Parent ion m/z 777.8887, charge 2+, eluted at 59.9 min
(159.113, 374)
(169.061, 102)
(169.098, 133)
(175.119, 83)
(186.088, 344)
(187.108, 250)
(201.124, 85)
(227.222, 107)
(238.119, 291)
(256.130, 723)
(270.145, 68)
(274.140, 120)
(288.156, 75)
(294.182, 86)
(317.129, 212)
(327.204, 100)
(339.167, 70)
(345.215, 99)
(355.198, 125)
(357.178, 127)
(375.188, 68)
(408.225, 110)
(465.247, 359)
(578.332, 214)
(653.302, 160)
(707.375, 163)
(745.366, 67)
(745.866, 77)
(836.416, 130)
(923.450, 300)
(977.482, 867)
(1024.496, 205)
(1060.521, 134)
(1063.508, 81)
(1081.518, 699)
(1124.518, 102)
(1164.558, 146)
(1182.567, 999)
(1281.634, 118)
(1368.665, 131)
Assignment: VSSVTGTSEELGNFK - high, 99%
Molecular formula: C66H107N17O26
Calculated mass: 1553.7573 Da
Share of listed intensity explained: 66%
Bond coverage: 12 of 14
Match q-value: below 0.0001
Protein match: Mannosyl-oligosaccharide glucosidase isoform X1 (mogs, A0AC58JCS0)
Residues: 224-238
Protein's organism: Danio rerio
Neutral mass: 1553.763 Da
Order taken from the database: V1-S2, F14-K15
Ions assigned: 159.113 (a2), 169.098 (b2-H2O), 187.108 (b2), 201.124 (internal VT), 256.130 (b3-H2O), 270.145 (internal SVT-H2O), 274.140 (b3), 288.156 (internal SVT), 294.182 (y2), 355.198 (b4-H2O), 375.188 (internal SSVT), 408.225 (y3), 465.247 (y4), 578.332 (y5), 707.375 (y6), 836.416 (y7), 923.450 (y8), 1024.496 (y9), 1063.508 (y10-H2O), 1081.518 (y10), 1164.558 (y11-H2O), 1182.567 (y11), 1281.634 (y12), 1368.665 (y13)
Probable second peptide in the scan: GQMLM[Oxidation]PNIGYGSNR (2+), giving 175.119 (y1), 186.088 (b2), 317.129 (b3), 653.302 (y6), 977.482 (y9), 1124.518 (y10)

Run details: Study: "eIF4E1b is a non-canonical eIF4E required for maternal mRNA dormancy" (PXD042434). Biological source: Danio rerio. The peptides result from digestion with trypsin. The fragmentation method was HCD.